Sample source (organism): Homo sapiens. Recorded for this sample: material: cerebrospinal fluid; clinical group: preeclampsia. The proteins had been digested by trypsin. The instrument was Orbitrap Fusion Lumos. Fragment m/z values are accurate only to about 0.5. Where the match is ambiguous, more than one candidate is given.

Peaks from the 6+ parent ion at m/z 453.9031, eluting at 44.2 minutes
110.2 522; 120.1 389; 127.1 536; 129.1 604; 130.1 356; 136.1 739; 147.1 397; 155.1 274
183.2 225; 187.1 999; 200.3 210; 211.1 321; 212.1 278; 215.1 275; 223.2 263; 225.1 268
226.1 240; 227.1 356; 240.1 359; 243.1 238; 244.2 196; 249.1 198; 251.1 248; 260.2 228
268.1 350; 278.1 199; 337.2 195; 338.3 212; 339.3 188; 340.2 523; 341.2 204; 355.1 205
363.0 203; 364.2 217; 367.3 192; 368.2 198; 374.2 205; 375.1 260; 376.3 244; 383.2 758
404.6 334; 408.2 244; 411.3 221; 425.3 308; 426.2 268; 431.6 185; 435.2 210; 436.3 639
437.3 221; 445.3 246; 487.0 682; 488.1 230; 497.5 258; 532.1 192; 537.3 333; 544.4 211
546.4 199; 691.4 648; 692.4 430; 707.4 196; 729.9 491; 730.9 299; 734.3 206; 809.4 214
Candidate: GPLEHLYSLHIPNC[Carbamidomethyl]DKHGLYNLK
Conf.: 99%
Elemental formula: C123H188N34O34S; Calculated mass: 2717.3748 Da; Precursor mass error: +0.1 ppm; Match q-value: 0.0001; Organism: Homo sapiens; Measured neutral mass: 2717.375 Da
Ions assigned: {"136.1": "Y immonium", "487.0": "y12^3 or y8^2", "691.4": "y17^3", "129.1": "y1-18", "127.1": "a2", "110.2": "H immonium", "729.9": "y12^2", "147.1": "y1", "240.1": "a3", "268.1": "b3", "537.3": "y4", "155.1": "b2", "243.1": "y2-17", "260.2": "y2", "374.2": "y3", "707.4": "y6"}